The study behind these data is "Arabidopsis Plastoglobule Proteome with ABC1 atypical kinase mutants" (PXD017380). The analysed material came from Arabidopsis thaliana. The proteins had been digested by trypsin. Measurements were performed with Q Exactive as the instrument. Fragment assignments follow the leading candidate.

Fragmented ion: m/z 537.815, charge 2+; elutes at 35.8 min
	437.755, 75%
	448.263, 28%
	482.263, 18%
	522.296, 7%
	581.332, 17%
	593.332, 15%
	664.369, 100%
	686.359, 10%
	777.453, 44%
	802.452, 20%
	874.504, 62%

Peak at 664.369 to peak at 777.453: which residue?
gap=113.084; residue=leucine or isoleucine (L/I); residue mass=113.084

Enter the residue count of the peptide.
10 residues.

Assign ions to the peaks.
522.30 y4+; 593.33 y5+; 664.37 y6+; 777.45 y7+; 874.50 y8+; 437.76 y8++; 482.26 internal-PIAAE; 581.33 internal-PIAAEV

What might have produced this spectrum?
TVPIAAEVFK - 99%